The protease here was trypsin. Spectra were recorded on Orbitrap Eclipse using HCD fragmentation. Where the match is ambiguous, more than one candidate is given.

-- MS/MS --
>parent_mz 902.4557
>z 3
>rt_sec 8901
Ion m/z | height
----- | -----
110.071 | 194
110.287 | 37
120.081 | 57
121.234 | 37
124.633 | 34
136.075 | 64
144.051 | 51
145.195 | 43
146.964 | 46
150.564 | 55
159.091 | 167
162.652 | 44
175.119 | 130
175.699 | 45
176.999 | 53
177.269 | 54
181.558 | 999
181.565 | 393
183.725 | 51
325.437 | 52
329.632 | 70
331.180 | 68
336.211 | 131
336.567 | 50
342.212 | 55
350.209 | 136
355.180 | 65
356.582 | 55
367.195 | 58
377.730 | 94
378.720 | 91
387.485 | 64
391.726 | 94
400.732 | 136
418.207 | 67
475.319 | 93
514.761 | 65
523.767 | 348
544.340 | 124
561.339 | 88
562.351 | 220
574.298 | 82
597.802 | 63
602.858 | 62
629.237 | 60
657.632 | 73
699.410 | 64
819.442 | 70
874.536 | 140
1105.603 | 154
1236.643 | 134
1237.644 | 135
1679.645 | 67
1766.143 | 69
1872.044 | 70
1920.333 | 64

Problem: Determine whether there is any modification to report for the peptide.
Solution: Yes. To report: a TMTpro tag on the N-terminus and carbamidomethylation on C12.

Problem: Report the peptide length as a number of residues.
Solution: The peptide is 21 residues long.

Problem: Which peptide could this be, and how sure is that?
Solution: [TMTpro]-LGSHTMDFFEMC[Carbamidomethyl]ASLITTLAR
Confidence: very strong, 99%

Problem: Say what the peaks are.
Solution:
imm(H): 110.071
imm(F): 120.081
y1: 175.119
y3-NH3: 342.212
b4^2: 350.209
b5-H2O^2: 391.726
b5^2: 400.732
b2: 475.319
b7-H2O^2: 514.761
b7^2: 523.767
b3-H2O: 544.340
y5: 561.339
b3: 562.351
b4: 699.410
y8: 874.536
y10: 1105.603
y11: 1236.643
y11+i: 1237.644

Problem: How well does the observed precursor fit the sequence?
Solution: The expected m/z is 902.4522, making the error +3.9 ppm.

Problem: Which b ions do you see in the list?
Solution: b2, b3, b4, b5 and b7.

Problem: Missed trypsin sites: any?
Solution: No, none.